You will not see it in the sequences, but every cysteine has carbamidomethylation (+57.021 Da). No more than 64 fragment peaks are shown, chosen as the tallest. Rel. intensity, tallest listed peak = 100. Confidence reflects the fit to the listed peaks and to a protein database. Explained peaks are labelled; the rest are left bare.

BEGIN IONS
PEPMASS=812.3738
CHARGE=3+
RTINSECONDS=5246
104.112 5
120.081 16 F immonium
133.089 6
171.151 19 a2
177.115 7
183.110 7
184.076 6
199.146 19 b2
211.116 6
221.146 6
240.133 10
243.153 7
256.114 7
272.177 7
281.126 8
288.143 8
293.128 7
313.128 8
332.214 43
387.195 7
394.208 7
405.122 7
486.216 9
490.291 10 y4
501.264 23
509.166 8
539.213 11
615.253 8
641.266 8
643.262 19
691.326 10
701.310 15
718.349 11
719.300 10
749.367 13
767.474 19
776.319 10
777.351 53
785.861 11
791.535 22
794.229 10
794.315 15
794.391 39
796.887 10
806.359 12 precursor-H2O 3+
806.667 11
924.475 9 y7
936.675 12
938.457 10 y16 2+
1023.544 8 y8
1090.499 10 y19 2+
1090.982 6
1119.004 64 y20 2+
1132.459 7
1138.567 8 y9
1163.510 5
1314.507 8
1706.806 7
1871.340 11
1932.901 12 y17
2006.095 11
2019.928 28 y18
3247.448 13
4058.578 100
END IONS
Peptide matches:
1) VVGCSGGIGEDEHDVTWFTLEK (highly likely)
Monoisotopic mass: 2434.1111 Da | Error: -4.7 ppm | Matched intensity: 24% | Backbone bonds with an ion: 9 of 21 | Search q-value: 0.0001 | Residues whose order the peaks leave open: G7-H13, T16-F18, T19-K22

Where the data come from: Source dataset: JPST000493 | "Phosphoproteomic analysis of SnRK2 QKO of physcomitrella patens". Experimental condition: organism: Physcomitrella patens. The digestion used trypsin. The instrument in this experiment was TripleTOF 5600.